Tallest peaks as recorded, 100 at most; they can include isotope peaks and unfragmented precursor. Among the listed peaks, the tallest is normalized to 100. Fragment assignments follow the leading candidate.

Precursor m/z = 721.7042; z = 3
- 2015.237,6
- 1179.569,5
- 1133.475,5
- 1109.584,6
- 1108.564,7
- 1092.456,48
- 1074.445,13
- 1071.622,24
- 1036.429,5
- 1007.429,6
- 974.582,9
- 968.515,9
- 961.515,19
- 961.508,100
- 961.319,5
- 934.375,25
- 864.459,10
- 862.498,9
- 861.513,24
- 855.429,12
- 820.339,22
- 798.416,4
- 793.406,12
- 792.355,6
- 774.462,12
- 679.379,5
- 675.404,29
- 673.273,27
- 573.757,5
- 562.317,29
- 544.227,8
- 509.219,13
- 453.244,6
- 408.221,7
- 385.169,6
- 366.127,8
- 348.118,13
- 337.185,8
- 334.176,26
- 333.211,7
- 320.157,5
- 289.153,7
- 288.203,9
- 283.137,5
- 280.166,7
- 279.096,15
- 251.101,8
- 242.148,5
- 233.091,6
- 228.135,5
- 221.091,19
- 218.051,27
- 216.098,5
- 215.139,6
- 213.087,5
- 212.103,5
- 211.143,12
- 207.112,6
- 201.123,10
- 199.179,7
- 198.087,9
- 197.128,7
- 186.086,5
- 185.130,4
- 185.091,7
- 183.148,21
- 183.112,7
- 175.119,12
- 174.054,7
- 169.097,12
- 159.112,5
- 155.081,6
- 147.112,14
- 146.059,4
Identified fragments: 147.11 is y1 +K | 333.21 is y3 +SV | 562.32 is y5 +TQ | 675.40 is y6 +L | 774.46 is y7 +V | 861.51 is y8 +S | 974.58 is y9 +L | 1071.62 is y10 +P | 544.23 is b4 | 673.27 is b5 +E | 820.34 is b6 +F | 934.38 is b7 +N | 1092.46 is b9 +TG | 509.22 is b8-H2O++ | 1074.45 is b9-H2O
What it could be: {"REEEEFNTGPLSVLTQSVK": "99%"}
PTMs: none; Molecular formula: C93H151N25O34; Calculated monoisotopic mass: 2162.0855 Da; Mass error: +2.4 ppm; Matched intensity: 34%; Protein match: Small nuclear ribonucleoprotein Sm D2 (SNRPD2, P62316); Residues: 19-37; Order not shown by the fragments: R1-E4, T8-G9, T15-Q16, S17-V18

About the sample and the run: Sample: Homo sapiens. Digestion of the proteins employed trypsin. Note that the instrument was Q Exactive HF. Where isotope peaks gave a fragment's charge, it was converted to its singly charged m/z.